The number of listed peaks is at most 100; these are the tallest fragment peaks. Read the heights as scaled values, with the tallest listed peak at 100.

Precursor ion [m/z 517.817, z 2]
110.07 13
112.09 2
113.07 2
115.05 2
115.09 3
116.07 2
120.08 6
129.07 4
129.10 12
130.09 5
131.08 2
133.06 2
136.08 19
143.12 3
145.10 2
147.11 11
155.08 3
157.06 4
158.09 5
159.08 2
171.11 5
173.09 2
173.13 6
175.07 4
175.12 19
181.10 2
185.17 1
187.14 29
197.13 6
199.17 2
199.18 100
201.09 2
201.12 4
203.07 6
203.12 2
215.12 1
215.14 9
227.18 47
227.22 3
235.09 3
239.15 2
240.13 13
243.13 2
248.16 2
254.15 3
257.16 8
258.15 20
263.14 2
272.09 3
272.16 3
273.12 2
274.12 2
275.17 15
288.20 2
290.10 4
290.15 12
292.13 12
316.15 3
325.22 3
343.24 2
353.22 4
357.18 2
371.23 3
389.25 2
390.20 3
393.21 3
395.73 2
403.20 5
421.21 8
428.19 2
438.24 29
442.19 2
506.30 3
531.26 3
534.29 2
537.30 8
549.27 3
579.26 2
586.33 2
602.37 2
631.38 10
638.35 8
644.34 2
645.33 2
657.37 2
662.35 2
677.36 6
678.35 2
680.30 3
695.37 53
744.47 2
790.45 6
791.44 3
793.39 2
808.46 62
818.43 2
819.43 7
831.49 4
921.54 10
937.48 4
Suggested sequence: LLIGTVYQK 99%
Mods: none; Theoretical neutral mass: 1033.6172 Da; Intensity explained: 63%; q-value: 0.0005; Measured neutral mass: 1033.619 Da; Order not fixed by the main ion series: none
Peak identities: 147.11 [y1 +K] | 275.17 [y2 +Q] | 438.24 [y3 +Y] | 537.30 [y4 +V] | 638.35 [y5 +T] | 695.37 [y6 +G] | 808.46 [y7 +I] | 921.54 [y8 +L] | 227.18 [b2 +LL] | 129.10 [y1-18] | 130.09 [y1-17] | 257.16 [y2-18] | 258.15 [y2-17] | 421.21 [y3-17] | 677.36 [y6-18] | 790.45 [y7-18] | 395.73 [y7-18^2] | 199.18 [a2] | 131.08 [int. GT-28] | 143.12 [int. IG-28] | 159.08 [int. GT] | 171.11 [int. IG] | 173.13 [int. TV-28] | 201.12 [int. TV] | 254.15 [int. IGT-18] | 263.14 [int. VY] | 272.16 [int. IGT] | 292.13 [int. YQ] | 371.23 [int. IGTV] | 136.08 [imm(Y)]

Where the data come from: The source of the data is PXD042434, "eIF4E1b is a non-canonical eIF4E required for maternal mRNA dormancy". The sample was obtained from Danio rerio. The study asks how the germline-specific cap-binding protein eIF4E1b stores and represses maternal mRNAs in zebrafish. Interaction partners were identified by anti-GFP immunoprecipitation with mass spectrometry from oocytes and embryos expressing GFP-tagged eIF4E1b or eIF4E1c, with wild-type lysates as bead controls. TMT proteomics of embryo stages and proteomics of mutant gonads were also performed. enzyme=trypsin. The peptide ions were fragmented by HCD.